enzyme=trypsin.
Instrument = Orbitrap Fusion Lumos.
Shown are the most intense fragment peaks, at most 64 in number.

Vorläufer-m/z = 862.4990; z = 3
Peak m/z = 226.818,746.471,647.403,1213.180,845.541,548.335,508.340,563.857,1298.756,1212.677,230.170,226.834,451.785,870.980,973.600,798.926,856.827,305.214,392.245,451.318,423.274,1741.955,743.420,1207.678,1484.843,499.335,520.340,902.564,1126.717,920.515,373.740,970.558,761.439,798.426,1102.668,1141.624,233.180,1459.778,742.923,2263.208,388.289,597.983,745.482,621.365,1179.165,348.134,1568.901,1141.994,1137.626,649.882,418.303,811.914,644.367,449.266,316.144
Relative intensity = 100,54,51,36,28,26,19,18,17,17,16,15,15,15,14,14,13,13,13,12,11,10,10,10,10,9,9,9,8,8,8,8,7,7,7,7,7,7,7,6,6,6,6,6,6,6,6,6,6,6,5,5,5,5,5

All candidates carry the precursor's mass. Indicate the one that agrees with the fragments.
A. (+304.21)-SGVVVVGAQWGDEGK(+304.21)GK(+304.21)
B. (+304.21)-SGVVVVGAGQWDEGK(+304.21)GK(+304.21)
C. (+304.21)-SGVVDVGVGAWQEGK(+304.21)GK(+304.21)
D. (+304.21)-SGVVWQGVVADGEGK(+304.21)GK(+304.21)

Answer: A, (+304.21)-SGVVVVGAQWGDEGK(+304.21)GK(+304.21). Ion matches (b and y): 21 for A, 17 for B, 11 for C and 12 for D.

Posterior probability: 0.99
Peak annotations: 305.214 cleaved tag; 392.245 b1; 449.266 b2; 451.318 y1; 499.335 y4++; 508.340 y2; 520.340 a3; 548.335 b3; 563.857 y5++; 621.365 y6++; 647.403 b4; 649.882 y7++; 742.923 y8++; 743.420 y8++ iso1; 746.471 b5; 845.541 b6; 856.827 parent-NH3+++; 870.980 y11++; 902.564 b7; 920.515 y12++; 973.600 b8; 1126.717 y5; 1298.756 y7; 1459.778 b12; 1484.843 y8